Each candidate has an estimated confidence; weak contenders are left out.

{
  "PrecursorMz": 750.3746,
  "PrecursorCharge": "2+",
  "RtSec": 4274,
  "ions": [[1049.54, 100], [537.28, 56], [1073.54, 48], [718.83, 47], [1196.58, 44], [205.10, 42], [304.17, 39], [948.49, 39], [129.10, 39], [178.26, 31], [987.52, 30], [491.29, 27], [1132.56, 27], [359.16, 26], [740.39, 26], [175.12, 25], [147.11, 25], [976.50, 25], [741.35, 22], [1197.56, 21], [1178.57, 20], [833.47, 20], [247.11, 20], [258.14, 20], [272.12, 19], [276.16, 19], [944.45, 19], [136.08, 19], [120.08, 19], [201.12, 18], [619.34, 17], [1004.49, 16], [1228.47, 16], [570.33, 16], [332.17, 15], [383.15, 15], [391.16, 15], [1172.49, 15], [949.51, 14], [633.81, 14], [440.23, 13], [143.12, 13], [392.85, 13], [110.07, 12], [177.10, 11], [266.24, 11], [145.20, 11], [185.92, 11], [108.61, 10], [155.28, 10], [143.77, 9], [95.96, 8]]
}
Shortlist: {"GFVM(ox)TDTLQGSTVK": 0.99}
Mods: oxidation on M4 | Error: +0.6 ppm | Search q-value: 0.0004 | Observed mass: 1498.735 Da
Ions assigned: 1049.54 -> y10 | 1196.58 -> y11 | 205.10 -> b2 | 304.17 -> b3 | 948.49 -> y9 | 129.10 -> y1-18 | 491.29 -> y5 | 147.11 -> y1 | 1178.57 -> y11-18 | 833.47 -> y8 | 120.08 -> imm(F) | 619.34 -> y6 | 177.10 -> a2

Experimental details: The sample: organism: Saccharomyces cerevisiae. Proteins were proteolysed with trypsin. Peptide fragmentation: HCD.